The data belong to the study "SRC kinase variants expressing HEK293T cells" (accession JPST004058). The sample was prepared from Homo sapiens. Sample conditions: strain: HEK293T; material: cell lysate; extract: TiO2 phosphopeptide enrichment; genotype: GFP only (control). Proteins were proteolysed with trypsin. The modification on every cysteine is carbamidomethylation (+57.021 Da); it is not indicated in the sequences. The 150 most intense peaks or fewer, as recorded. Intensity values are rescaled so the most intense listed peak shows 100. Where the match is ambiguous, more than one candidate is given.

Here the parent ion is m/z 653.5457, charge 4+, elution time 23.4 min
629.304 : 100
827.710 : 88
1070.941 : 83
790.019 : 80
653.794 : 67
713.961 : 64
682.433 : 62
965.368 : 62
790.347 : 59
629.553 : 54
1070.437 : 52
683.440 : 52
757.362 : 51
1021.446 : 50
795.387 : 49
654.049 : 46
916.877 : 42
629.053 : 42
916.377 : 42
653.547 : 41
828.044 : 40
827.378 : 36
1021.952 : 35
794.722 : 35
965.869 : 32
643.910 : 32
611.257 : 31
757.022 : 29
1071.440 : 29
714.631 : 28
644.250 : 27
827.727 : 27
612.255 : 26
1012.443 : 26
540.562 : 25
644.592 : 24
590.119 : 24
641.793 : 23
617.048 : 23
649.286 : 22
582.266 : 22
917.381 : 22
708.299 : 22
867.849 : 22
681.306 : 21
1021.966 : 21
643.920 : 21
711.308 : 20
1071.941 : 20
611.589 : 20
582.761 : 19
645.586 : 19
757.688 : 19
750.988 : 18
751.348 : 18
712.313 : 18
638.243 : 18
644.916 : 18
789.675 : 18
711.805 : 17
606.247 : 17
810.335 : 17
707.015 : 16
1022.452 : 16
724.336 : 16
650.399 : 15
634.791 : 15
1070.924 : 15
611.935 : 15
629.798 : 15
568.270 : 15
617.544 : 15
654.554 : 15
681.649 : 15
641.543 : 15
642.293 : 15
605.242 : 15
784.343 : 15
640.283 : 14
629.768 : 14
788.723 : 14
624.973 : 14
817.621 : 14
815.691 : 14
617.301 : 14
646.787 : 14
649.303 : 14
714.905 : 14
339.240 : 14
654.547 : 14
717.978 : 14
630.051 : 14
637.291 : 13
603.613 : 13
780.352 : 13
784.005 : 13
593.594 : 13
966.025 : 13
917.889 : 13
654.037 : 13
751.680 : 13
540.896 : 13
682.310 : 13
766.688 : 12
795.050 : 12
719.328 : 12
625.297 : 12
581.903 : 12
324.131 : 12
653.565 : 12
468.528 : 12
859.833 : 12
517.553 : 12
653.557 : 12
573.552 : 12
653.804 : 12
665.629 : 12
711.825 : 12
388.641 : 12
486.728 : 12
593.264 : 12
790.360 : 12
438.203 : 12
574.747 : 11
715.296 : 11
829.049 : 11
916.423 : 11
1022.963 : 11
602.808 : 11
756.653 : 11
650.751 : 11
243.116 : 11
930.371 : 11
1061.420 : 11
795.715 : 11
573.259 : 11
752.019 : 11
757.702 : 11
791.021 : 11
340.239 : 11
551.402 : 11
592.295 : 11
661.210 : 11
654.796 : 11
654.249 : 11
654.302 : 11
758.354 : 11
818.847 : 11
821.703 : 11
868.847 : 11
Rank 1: MLVKPLPDS(ph)EEEGHDNQEAHQK
Match probability: 99%
Elemental formula: C106H168N31O42PS
Error: +4.4 ppm
From protein: Nuclear receptor coactivator 2 (NCOA2, Q15596)
Protein positions: 202-223
Observed mass: 2610.154 Da
Fragment assignments: internal-EGH at 324.131 | internal-KPL at 339.240 | y13(3+) at 517.553 | y10-H2O(2+) at 573.259 | y10(2+) at 582.266 | p-H3PO4(4+) at 629.053 | p-H3PO4(4+) isotope at 629.304 | p-H3PO4(4+) 2nd isotope at 629.553 | p-H3PO4(4+) 3rd isotope at 629.798 | y16(3+) at 643.910 | y11(2+) at 646.787 | p-NH3(4+) at 649.286 | p(4+) at 653.547 | p(4+) isotope at 653.794 | p(4+) 2nd isotope at 654.049 | p(4+) 3rd isotope at 654.302 | b6 at 682.433 | b6 isotope at 683.440 | y12(2+) at 711.308 | y12(2+) isotope at 711.805 | y12(2+) 2nd isotope at 712.313 | y18(3+) at 713.961 | y19(3+) at 756.653 | y20(3+) at 789.675 | y14-H3PO4(2+) at 810.335 | y21(3+) at 827.378 | y21(3+) isotope at 827.710 | y21(3+) 2nd isotope at 828.044 | y15-H3PO4(2+) at 867.849 | y16-H3PO4(2+) at 916.377 | y16-H3PO4(2+) isotope at 916.877 | y16-H3PO4(2+) 2nd isotope at 917.381 | y16-H3PO4(2+) 3rd isotope at 917.889 | y16(2+) at 965.368 | y16(2+) isotope at 965.869 | y18-H3PO4(2+) at 1021.446 | y18-H3PO4(2+) isotope at 1021.952 | y18-H3PO4(2+) 2nd isotope at 1022.452 | y18-H2O(2+) at 1061.420 | y18(2+) at 1070.437 | y18(2+) isotope at 1070.941 | y18(2+) 2nd isotope at 1071.440 | y18(2+) 3rd isotope at 1071.941